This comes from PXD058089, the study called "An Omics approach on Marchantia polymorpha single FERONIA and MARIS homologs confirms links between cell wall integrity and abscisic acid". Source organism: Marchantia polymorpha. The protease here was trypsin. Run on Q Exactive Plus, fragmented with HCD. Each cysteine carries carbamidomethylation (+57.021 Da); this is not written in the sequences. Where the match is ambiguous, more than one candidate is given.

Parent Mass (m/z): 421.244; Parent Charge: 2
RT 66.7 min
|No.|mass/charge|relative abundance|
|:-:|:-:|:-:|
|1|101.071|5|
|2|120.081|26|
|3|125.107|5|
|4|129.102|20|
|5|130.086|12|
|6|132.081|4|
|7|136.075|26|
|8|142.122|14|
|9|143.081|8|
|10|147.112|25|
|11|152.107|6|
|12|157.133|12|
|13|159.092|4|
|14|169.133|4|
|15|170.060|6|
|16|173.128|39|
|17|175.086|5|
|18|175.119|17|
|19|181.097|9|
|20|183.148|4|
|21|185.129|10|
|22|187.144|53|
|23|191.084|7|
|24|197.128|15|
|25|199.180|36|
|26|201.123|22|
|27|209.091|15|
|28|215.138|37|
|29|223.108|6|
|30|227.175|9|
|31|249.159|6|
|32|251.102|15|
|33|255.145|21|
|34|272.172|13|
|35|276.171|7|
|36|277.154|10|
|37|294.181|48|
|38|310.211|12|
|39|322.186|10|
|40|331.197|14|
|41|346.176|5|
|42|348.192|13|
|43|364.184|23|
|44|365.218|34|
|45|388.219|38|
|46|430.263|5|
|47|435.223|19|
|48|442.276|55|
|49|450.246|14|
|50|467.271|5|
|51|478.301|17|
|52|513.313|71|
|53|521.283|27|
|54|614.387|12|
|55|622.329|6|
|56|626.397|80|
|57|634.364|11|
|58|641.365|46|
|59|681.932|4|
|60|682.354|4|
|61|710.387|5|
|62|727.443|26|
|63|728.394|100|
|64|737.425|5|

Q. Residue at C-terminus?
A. Residue: lysine (K).

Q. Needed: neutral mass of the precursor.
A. Computed: 840.473 Da. Method: (m/z − 1.00728) × 2.

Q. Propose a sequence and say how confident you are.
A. ISYLAFK (near certain, 99%)

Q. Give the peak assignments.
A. y6 728.394 | y2 294.181 | y5 641.365 | a2 173.128 | y3 365.218 | imm F 120.081 | imm Y 136.075 | y1 147.112 | b3 364.184 | b2 201.123 | y1-H2O 129.102 | int SYLA 435.223 | y4 478.301 | y3-NH3 348.192 | y1-NH3 130.086 | y2-NH3 277.154 | y2-H2O 276.171 | b3-H2O 346.176 | y6-H2O 710.387

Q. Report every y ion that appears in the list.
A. y1, y2, y3, y4, y5 and y6.